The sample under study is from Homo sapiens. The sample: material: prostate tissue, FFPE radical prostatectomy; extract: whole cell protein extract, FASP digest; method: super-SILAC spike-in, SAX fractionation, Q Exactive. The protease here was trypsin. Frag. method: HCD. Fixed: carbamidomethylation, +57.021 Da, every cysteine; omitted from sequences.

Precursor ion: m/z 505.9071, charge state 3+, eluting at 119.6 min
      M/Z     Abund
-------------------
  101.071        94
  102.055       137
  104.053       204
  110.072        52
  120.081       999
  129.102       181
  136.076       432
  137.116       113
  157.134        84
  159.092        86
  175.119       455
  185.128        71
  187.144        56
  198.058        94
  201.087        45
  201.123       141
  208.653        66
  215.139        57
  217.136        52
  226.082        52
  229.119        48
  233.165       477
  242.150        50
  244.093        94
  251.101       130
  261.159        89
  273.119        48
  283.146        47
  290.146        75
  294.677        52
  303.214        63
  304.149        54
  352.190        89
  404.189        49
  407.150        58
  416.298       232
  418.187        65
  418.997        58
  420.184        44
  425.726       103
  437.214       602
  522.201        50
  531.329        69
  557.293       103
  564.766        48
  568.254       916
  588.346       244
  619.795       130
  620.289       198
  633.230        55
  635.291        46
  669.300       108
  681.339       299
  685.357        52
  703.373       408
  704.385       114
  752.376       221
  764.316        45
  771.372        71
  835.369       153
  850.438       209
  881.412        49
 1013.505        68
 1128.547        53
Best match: MM[+15.9949]KDLEALMFDR, probability 55%; or M[+15.9949]MKDLEALMFDR, probability 45%
These differ only in where the modification sits.
Species: Homo sapiens
Peak assignments for the first candidate: 102.06 imm. E, 104.05 imm. M, 120.08 imm. F, 157.13 AL-28 internal, 175.12 y1, 185.13 AL internal, 201.09 EA internal, 201.12 DL-28 internal, 229.12 DL internal, 273.12 y2-17, 290.15 y2, 418.19 b7^2, 420.18 y3-17, 437.21 y3, 522.20 b4, 568.25 y4, 635.29 b5, 681.34 y5, 752.38 y6, 771.37 b7-64, 835.37 b7, 881.41 y7